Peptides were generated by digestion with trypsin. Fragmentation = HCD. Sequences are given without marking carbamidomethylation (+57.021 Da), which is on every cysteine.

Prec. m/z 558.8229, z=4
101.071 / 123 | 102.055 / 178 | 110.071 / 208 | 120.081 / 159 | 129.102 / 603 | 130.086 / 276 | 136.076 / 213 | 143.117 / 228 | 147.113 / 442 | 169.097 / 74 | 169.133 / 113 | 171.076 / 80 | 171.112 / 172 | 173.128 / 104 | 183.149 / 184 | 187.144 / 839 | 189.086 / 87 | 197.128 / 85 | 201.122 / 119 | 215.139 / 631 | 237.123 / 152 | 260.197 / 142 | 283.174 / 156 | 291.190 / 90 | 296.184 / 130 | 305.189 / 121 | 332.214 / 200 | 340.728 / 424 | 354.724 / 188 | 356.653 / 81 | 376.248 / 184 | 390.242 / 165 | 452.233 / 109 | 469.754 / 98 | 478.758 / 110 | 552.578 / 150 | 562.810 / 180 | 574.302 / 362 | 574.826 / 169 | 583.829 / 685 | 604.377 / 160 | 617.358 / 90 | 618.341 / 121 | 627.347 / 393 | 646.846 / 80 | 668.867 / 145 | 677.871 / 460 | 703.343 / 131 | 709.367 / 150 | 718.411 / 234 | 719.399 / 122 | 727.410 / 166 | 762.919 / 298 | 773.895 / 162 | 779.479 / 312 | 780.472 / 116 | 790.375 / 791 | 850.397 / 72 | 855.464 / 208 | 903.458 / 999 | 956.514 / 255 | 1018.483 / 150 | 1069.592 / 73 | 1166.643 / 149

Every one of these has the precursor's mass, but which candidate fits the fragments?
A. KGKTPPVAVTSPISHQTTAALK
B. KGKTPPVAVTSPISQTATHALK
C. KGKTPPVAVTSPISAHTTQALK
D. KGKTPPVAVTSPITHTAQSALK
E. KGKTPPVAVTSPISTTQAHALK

Option D, KGKTPPVAVTSPITHTAQSALK. Per candidate, the matched b and y ions number 16 for A, 15 for B, 15 for C, 18 for D and 15 for E.

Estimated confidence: high
Assignments: immonium Q (101.071) | immonium H (110.071) | y1-H2O (129.102) | y1-NH3 (130.086) | y1 (147.113) | b2-NH3 (169.097) | y4-NH3^2 (201.122) | y2 (260.197) | b6-H2O^2 (296.184) | b6^2 (305.189) | b7^2 (354.724) | b8^2 (390.242) | y9-H2O^2 (469.754) | y9^2 (478.758) | y11-H2O^2 (574.826) | y11^2 (583.829) | y6 (617.358) | y12-H2O^2 (618.341) | y12^2 (627.347) | y13-H2O^2 (668.867) | y13^2 (677.871) | y7 (718.411) | y14^2 (727.410) | y15^2 (762.919) | b8 (779.479) | y8 (855.464) | y9 (956.514) | y10 (1069.592) | y11 (1166.643)